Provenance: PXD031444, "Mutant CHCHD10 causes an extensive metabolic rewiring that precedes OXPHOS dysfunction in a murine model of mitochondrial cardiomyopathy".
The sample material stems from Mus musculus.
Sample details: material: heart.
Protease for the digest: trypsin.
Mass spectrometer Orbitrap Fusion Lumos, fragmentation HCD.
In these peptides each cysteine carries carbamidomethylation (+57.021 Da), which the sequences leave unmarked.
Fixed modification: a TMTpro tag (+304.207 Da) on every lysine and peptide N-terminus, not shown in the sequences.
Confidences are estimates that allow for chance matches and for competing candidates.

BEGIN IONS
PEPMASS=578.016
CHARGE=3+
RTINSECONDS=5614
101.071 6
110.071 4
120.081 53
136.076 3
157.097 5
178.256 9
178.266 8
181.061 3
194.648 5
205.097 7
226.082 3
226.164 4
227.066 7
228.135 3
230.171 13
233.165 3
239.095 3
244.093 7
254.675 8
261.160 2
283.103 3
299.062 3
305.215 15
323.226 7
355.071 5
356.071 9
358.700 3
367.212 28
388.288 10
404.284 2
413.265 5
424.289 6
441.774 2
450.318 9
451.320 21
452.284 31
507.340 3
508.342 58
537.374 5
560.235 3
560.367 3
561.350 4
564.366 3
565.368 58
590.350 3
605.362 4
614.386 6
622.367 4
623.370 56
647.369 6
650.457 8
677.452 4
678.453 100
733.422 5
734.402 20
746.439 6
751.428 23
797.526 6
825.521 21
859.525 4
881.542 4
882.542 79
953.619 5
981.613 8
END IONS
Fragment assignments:
- 451.320: y1
- 226.164: y1^2
- 508.342: y2
- 254.675: y2^2
- 623.370: y3
- 751.428: y4
- 452.284: b1
- 565.368: b2
- 678.453: b3
- 825.521: b4
- 882.542: b5
- 981.613: b6
- 605.362: y3-18
- 733.422: y4-18
- 734.402: y4-17
- 367.212: y4-18^2
- 424.289: a1
- 537.374: a2
- 650.457: a3
- 797.526: a4
- 953.619: a6
- 157.097: int GV
- 205.097: int FG
- 228.135: int VQ
- 233.165: int LF-28
- 244.093: int QD
- 261.160: int LF
- 101.071: Q immonium
- 120.081: F immonium
- 305.215: intact tag
Putative IDs: {"FLLFGVQDGK": 0.99}
PTMs: only the fixed ones
Formula: C70[13C]14H132N14[15N]4O20
Explained intensity: 79%
Backbone bonds with an ion: 9 of 9
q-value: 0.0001
Neutral mass: 1731.026 Da